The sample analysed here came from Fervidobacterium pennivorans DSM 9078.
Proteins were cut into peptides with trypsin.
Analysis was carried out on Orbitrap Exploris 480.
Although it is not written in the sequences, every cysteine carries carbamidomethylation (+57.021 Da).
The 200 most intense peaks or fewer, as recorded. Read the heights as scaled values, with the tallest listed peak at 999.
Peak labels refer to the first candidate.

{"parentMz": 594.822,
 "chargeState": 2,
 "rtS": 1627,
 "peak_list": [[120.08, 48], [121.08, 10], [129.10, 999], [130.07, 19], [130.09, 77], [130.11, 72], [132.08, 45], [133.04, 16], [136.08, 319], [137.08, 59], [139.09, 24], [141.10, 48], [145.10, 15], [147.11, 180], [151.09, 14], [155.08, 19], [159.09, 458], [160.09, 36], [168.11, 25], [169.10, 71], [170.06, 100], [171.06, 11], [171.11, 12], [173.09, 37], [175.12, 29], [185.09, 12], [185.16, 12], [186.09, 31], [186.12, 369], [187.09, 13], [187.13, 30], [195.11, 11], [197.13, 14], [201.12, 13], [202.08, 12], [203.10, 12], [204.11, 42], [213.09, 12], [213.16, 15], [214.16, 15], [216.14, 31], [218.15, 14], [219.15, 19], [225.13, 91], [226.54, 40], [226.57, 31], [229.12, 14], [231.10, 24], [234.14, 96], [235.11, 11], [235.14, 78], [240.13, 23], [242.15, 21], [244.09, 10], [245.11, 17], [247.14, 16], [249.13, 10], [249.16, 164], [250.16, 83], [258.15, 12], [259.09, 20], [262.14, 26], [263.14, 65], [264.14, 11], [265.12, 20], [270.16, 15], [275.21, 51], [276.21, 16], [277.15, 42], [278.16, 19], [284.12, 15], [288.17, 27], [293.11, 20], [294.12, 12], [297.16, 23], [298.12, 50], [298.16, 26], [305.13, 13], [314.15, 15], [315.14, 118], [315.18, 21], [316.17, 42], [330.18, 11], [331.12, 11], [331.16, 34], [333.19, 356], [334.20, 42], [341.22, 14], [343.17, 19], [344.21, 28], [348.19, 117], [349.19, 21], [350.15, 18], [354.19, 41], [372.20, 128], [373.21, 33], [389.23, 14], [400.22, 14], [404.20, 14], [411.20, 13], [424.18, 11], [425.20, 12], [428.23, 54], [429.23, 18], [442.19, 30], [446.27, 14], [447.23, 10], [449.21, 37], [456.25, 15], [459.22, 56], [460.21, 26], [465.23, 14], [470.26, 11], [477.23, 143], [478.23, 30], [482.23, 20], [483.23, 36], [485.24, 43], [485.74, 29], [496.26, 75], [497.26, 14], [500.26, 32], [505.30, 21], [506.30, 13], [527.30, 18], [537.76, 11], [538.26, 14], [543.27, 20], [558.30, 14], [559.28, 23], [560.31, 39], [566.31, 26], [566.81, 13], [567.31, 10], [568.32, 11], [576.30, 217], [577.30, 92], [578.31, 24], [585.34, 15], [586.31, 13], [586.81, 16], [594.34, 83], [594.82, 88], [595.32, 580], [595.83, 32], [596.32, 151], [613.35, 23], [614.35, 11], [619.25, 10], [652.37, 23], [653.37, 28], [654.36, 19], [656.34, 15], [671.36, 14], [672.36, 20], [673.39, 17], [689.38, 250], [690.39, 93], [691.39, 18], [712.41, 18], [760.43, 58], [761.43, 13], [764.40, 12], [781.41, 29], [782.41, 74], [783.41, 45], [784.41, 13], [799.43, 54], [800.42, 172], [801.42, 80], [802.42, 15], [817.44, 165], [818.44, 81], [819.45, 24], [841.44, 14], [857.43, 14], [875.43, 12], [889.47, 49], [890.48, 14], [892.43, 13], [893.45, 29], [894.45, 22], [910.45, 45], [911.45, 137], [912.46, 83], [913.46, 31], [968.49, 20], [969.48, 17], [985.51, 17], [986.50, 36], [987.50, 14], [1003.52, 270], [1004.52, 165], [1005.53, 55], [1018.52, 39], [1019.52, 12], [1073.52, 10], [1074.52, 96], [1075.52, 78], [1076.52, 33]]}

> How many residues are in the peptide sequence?
10 amino acid residues.

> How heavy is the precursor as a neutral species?
1187.629 Da, found by subtracting 1.00728 from the m/z and multiplying the difference by 2.

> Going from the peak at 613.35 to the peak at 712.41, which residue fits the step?
The gap comes to 99.06. The residue that fits is valine (V), residue mass 99.07.

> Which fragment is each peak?
m/z 129.10: y1-H2O
m/z 159.09: Imm-W
m/z 186.12: b2
m/z 1003.52: y8
m/z 689.38: y6
m/z 576.30: y5
m/z 147.11: y1
m/z 800.42: y7-NH3
m/z 817.44: y7
m/z 1004.52: y8 13C
m/z 477.23: y4
m/z 372.20: b3
m/z 315.14: int WQ
m/z 348.19: y3
m/z 234.14: y2
m/z 690.39: y6 13C
m/z 577.30: y5 13C
m/z 594.82: precursor^2
m/z 818.44: y7 13C
m/z 801.42: y7-NH3 13C
m/z 130.09: y1-NH3
m/z 130.11: y1-H2O 13C
m/z 169.10: b2-NH3
m/z 459.22: y4-H2O
m/z 1005.53: y8 13C2
m/z 428.23: int WQI
m/z 799.43: y7-H2O
m/z 354.19: b3-H2O
m/z 160.09: Imm-W 13C
m/z 986.50: y8-NH3
m/z 483.23: b4-NH3
m/z 331.16: y3-NH3
m/z 373.21: b3 13C
m/z 500.26: b4
m/z 216.14: y2-H2O
m/z 187.13: b2 13C
m/z 478.23: y4 13C
m/z 344.21: a3
m/z 566.31: y9^2
m/z 168.11: b2-H2O
m/z 819.45: y7 13C2
m/z 578.31: y5 13C2
m/z 613.35: b5
m/z 242.15: int QI
m/z 315.18: int KW
m/z 349.19: y3 13C
m/z 672.36: y6-NH3
m/z 691.39: y6 13C2
m/z 712.41: b6
m/z 429.23: int WQI 13C
m/z 527.30: int WQIV
m/z 985.51: y8-H2O
m/z 586.81: precursor-NH3^2 13C
m/z 213.16: int IV
m/z 456.25: int IVEN
m/z 802.42: y7-NH3 13C2
m/z 214.16: int QI-CO
m/z 400.22: y7-H2O^2
m/z 341.22: int QIV
m/z 987.50: y8-NH3 13C
m/z 229.12: int VE
m/z 566.81: y9^2 13C
m/z 586.31: precursor-NH3^2
m/z 201.12: int VE-CO
m/z 202.08: int NS
m/z 185.16: int IV-CO
m/z 330.18: y3-H2O
m/z 614.35: b5 13C
m/z 470.26: int QIVE
m/z 244.09: int EN
m/z 567.31: y9^2 13C2

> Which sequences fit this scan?
GKWQIVENSK
Confidence: 99%
Probable co-eluting peptide: ATEESLNTAVR/2 at m/z 595.80, with b2 173.09, y1 175.12, y4 446.27, y5 560.31, y6 673.39, y7 760.43, y8 889.47, y9 1018.52